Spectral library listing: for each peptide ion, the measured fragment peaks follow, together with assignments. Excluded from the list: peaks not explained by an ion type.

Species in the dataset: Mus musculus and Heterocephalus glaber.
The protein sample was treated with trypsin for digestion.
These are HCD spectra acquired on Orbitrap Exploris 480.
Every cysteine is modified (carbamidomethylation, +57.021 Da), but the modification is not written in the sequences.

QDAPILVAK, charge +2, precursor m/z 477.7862
129.1023 -- 76 y1-H2O
130.0869 -- 26 y1-NH3
147.1135 -- 60 y1
171.1132 -- 11 int(VA)
183.1498 -- 43 int(PI-CO)
211.1448 -- 25 int(PI)
216.0970 -- 11 a2
218.1511 -- 78 y2
226.0837 -- 15 b2-H2O
227.0670 -- 15 b2-NH3
244.0932 -- 24 b2
297.1208 -- 21 b3-H2O
315.1304 -- 13 b3
317.2197 -- 41 y3
320.7237 -- 100 y6++
324.2289 -- 40 int(PIL)
394.1700 -- 10 b4-H2O
395.1542 -- 10 b4-NH3
423.2985 -- 21 int(PILV)
430.3040 -- 70 y4
468.7816 -- 62 precursor-H2O++
469.2774 -- 30 precursor-NH3++
494.3357 -- 18 int(PILVA)
507.2586 -- 38 b5-H2O
508.2447 -- 27 b5-NH3
543.3879 -- 38 y5
620.3415 -- 62 b6-H2O
640.4383 -- 96 y6
711.4791 -- 39 y7
719.4049 -- 23 b7-H2O
826.5097 -- 15 y8
Probability: 0.99